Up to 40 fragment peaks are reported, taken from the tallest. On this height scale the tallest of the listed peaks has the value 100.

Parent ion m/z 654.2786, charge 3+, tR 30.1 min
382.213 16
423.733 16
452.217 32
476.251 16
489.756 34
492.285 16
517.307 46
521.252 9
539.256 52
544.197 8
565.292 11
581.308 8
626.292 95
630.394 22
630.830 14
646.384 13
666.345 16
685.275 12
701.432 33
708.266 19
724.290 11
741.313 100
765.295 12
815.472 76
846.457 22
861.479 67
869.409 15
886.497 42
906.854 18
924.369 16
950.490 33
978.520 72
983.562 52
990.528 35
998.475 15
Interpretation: IGFDLDYDEKDSSYNR with an aluminium ion in place of three protons (+23.958 Da) (unlocalised)
Match probability: 0.90
Observed mass: 1959.814 Da
Peak identities: y4 (539.256), y5 (626.292), y6 (741.313), y7 (869.409), y11++ (708.266), y15++ (924.369), b6 (685.275), y6-NH3 (724.290)

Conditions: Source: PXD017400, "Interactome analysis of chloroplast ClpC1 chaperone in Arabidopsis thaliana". In terms of species, the sample is from Arabidopsis thaliana. Experimental condition: material: rosette leaf, StrepTactin affinity eluate. Peptides were generated by digestion with trypsin. Spectra from Q Exactive.